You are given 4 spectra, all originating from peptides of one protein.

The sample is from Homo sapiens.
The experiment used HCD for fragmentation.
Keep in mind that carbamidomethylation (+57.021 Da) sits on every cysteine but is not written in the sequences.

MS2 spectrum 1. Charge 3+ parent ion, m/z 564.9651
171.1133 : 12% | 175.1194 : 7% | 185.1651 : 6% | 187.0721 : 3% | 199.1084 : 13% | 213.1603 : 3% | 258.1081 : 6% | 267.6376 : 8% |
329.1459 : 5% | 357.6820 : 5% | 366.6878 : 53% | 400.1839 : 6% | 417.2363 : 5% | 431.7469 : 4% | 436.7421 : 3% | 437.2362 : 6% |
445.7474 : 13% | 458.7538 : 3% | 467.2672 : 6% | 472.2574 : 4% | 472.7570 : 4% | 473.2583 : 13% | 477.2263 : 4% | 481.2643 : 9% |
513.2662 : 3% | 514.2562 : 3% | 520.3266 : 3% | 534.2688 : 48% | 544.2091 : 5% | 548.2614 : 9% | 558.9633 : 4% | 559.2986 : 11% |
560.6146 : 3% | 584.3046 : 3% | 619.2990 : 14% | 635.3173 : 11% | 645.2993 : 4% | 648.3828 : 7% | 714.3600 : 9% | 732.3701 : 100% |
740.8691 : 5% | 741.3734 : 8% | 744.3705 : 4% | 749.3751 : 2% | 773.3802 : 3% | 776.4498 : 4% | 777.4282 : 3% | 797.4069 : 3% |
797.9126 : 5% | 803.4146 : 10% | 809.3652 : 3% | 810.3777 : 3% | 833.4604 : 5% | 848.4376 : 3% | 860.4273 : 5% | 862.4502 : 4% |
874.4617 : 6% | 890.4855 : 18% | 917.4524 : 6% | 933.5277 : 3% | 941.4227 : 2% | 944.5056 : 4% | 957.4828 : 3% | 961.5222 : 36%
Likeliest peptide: VLGHLQQGGAPTPFDR
Est. probability: 0.99
Interpreted peaks: 175.1194 (y1) | 534.2688 (y4) | 267.6376 (y4(2+)) | 635.3173 (y5) | 732.3701 (y6) | 366.6878 (y6(2+)) | 803.4146 (y7) | 860.4273 (y8) | 917.4524 (y9) | 740.8691 (y14(2+)) | 797.4069 (y15(2+)) | 213.1603 (b2) | 520.3266 (b5) | 648.3828 (b6) | 776.4498 (b7) | 833.4604 (b8) | 417.2363 (b8(2+)) | 890.4855 (b9) | 445.7474 (b9(2+)) | 961.5222 (b10) | 481.2643 (b10(2+)) | 714.3600 (y6-H2O) | 357.6820 (y6-H2O(2+)) | 514.2562 (y10-H2O(2+)) | 436.7421 (b9-H2O(2+)) | 437.2362 (b9-NH3(2+)) | 944.5056 (b10-NH3) | 472.2574 (b10-H2O(2+)) | 472.7570 (b10-NH3(2+)) | 185.1651 (a2) | 933.5277 (a10) | 558.9633 (prec-H2O(3+)) | 171.1133 (int. LG) | 199.1084 (int. PT) | 741.3734 (y14(2+) M+1) | 797.9126 (y15(2+) M+1)

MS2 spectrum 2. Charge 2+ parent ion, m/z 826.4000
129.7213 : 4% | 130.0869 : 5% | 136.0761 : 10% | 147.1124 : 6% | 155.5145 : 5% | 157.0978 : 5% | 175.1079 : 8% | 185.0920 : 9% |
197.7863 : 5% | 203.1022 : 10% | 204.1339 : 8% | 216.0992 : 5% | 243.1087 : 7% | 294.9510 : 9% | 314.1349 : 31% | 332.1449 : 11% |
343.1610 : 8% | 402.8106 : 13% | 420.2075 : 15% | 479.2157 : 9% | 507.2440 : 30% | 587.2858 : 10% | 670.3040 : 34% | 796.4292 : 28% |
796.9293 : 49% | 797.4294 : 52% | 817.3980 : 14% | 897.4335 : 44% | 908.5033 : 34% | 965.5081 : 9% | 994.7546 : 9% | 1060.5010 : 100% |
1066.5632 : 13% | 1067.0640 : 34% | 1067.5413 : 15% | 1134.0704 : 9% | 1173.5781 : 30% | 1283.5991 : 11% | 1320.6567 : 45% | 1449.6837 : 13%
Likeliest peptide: TTEFLYNLYSSEGK
Est. probability: 0.99
Interpreted peaks: 147.1124 (y1) | 204.1339 (y2) | 420.2075 (y4) | 507.2440 (y5) | 670.3040 (y6) | 897.4335 (y8) | 1060.5010 (y9) | 1173.5781 (y10) | 587.2858 (y10(2+)) | 1320.6567 (y11) | 1449.6837 (y12) | 203.1022 (b2) | 332.1449 (b3) | 479.2157 (b4) | 130.0869 (y1-NH3) | 185.0920 (b2-H2O) | 314.1349 (b3-H2O) | 175.1079 (a2) | 817.3980 (prec-H2O(2+)) | 136.0761 (immonium Y)

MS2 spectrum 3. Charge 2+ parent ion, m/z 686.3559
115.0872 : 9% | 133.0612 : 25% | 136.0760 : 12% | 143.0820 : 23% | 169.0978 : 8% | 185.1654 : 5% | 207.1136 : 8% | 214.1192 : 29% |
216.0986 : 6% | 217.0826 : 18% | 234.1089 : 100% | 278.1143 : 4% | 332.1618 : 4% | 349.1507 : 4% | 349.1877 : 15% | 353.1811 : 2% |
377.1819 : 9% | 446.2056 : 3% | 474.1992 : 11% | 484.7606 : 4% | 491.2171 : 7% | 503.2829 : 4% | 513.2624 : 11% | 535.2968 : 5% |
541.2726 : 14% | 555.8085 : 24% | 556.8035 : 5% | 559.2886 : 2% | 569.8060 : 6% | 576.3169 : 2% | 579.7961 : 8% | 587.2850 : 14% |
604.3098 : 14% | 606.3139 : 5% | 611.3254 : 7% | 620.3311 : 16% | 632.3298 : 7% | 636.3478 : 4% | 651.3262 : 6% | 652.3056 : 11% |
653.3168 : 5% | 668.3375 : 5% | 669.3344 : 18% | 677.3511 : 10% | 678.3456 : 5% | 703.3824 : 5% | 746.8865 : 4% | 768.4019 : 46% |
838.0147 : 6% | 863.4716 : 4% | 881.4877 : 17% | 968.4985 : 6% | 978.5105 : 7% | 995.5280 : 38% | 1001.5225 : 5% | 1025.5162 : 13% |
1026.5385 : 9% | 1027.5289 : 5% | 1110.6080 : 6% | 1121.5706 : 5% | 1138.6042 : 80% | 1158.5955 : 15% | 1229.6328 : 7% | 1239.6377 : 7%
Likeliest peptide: AAAYNLVQHGITN
Est. probability: 0.99
Interpreted peaks: 133.0612 (y1) | 234.1089 (y2) | 541.2726 (y5) | 669.3344 (y6) | 768.4019 (y7) | 881.4877 (y8) | 995.5280 (y9) | 1158.5955 (y10) | 579.7961 (y10(2+)) | 1229.6328 (y11) | 143.0820 (b2) | 214.1192 (b3) | 377.1819 (b4) | 604.3098 (b6) | 703.3824 (b7) | 968.4985 (b9) | 1025.5162 (b10) | 513.2624 (b10(2+)) | 1138.6042 (b11) | 569.8060 (b11(2+)) | 620.3311 (b12(2+)) | 216.0986 (y2-H2O) | 217.0826 (y2-NH3) | 651.3262 (y6-H2O) | 652.3056 (y6-NH3) | 863.4716 (y8-H2O) | 978.5105 (y9-NH3) | 606.3139 (y11-H2O(2+)) | 474.1992 (b5-NH3) | 587.2850 (b6-NH3) | 1121.5706 (b11-NH3) | 611.3254 (b12-H2O(2+)) | 115.0872 (a2) | 349.1877 (a4) | 576.3169 (a6) | 1110.6080 (a11) | 677.3511 (prec-H2O(2+)) | 278.1143 (int. YN) | 349.1507 (int. AYN) | 136.0760 (immonium Y)

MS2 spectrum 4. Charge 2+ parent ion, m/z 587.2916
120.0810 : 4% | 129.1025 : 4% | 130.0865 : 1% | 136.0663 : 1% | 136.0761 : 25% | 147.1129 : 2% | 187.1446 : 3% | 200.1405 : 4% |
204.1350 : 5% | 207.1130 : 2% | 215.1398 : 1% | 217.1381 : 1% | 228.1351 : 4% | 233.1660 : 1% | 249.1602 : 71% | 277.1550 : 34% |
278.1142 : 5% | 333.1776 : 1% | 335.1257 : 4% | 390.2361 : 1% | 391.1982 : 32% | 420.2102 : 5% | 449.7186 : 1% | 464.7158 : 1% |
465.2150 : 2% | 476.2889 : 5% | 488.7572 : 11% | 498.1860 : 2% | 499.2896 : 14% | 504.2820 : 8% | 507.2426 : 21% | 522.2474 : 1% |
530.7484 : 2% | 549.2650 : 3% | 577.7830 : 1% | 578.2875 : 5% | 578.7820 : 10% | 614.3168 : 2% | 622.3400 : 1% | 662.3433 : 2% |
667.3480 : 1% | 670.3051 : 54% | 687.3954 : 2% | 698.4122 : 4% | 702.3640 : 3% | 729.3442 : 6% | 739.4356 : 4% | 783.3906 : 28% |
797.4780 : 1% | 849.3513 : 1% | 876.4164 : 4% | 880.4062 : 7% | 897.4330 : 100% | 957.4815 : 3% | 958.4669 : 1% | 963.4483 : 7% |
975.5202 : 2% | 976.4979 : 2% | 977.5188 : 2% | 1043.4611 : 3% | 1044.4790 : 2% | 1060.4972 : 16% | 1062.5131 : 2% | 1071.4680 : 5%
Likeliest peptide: LYNLYSSEGK
Est. probability: 0.99
Interpreted peaks: 147.1129 (y1) | 204.1350 (y2) | 333.1776 (y3) | 420.2102 (y4) | 507.2426 (y5) | 670.3051 (y6) | 783.3906 (y7) | 897.4330 (y8) | 1060.4972 (y9) | 530.7484 (y9(2+)) | 277.1550 (b2) | 391.1982 (b3) | 504.2820 (b4) | 667.3480 (b5) | 129.1025 (y1-H2O) | 130.0865 (y1-NH3) | 880.4062 (y8-NH3) | 1043.4611 (y9-NH3) | 249.1602 (a2) | 476.2889 (a4) | 578.2875 (prec-H2O(2+)) | 578.7820 (prec-NH3(2+)) | 200.1405 (int. NL-CO) | 228.1351 (int. NL) | 278.1142 (int. YN) | 136.0761 (immonium Y)

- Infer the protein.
  ATP-dependent 6-phosphofructokinase, liver type (PFKL, P17858).

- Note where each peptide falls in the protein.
  AAAYNLVQHGITN (100-112), TTEFLYNLYSSEGK (635-648), LYNLYSSEGK (639-648), VLGHLQQGGAPTPFDR (657-672).

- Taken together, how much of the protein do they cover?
  Sequence coverage: 43/780 residues, 6%.